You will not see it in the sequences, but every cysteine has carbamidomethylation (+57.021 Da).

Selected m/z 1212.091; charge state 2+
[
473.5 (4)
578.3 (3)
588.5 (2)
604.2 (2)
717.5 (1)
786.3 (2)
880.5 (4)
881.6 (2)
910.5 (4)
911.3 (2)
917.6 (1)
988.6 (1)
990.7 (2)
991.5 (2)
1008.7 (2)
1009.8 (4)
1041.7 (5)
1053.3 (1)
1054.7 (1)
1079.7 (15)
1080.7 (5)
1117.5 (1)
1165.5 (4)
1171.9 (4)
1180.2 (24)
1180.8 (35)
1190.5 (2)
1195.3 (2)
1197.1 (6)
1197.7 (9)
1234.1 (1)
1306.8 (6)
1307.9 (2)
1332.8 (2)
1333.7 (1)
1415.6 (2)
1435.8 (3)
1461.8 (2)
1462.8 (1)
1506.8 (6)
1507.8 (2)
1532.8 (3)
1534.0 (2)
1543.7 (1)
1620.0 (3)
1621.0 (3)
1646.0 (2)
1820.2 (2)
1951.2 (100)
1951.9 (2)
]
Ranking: {"[+26.0157]-SLDM[+15.9949]DSIIAEVKAQYEDIANR": 0.85}
Mods: an acetaldehyde adduct on the N-terminus and oxidation on M4
Calculated monoisotopic mass: 2422.1686 Da
Explained intensity: 56%
Bonds covered: 11 of 20
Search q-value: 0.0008
Source protein: Keratin, type II cytoskeletal 8 (KRT8, P05787)
Location: 253-273
Taxon: Homo sapiens
Peak annotations:
473.5 y4
588.5 y5
717.5 y6
880.5 y7
881.6 y7 isotope
917.6 b8
1008.7 y8
1041.7 y18++
1079.7 y9
1080.7 y9 isotope
1306.8 y11
1307.9 y11 isotope
1435.8 y12
1506.8 y13
1507.8 y13 isotope
1620.0 y14
1621.0 y14 isotope
1951.2 b17

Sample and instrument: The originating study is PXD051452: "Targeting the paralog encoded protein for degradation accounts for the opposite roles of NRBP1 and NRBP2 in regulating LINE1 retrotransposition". Species: Homo sapiens. Conditions of this sample: strain: MCF-7; material: cells; extract: immunoprecipitate, in-gel trypsin digest. The peptides result from digestion with trypsin. Expect fragment mass errors of up to 0.5 m/z.